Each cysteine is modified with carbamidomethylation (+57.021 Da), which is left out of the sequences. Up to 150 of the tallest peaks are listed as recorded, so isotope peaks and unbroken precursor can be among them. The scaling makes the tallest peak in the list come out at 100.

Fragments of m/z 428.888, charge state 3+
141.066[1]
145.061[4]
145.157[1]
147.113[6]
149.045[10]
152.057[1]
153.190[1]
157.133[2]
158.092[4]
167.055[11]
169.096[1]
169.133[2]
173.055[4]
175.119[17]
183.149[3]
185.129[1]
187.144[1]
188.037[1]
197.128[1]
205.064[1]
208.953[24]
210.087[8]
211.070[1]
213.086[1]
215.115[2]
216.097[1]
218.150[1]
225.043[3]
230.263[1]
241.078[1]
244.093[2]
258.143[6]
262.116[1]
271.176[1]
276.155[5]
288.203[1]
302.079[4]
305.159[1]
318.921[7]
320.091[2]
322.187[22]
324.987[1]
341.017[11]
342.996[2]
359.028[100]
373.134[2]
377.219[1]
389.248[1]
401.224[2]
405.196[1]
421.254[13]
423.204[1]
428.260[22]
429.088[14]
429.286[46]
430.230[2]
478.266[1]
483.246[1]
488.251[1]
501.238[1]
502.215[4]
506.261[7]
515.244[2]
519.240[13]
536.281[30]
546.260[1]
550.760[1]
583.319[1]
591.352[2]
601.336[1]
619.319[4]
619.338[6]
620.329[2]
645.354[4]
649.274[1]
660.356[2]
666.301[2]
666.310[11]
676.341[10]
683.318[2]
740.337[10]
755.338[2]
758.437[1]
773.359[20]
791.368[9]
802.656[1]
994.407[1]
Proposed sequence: KFTELFNEEK
P(correct): 0.90
Molecular formula: C59H89N13O19; Theoretical neutral mass: 1283.6398 Da; Intensity explained: 11%; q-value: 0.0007; Protein match: rRNA biogenesis protein RRP5 (let-716, Q18038); Observed mass: 1283.642 Da
Ions assigned: 519.240 -> y(4), 666.310 -> y(5), 506.261 -> b(4), 258.143 -> y(2)-H2O, 147.113 -> y(1), 276.155 -> y(2), 502.215 -> y(4)-NH3, 601.336 -> b(5)-H2O, 377.219 -> b(3), 478.266 -> a(4), 405.196 -> y(3), 488.251 -> b(4)-H2O

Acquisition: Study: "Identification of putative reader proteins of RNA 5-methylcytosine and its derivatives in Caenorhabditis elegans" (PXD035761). The sample was prepared from Caenorhabditis elegans. Sample conditions: material: whole worm lysate, RNA bait pulldown; time: gravid adult; medium: NGM plates with E. coli HB101. Digest: trypsin. Run on Q Exactive. Fragments with a clear isotope pattern were recalculated as singly charged ions.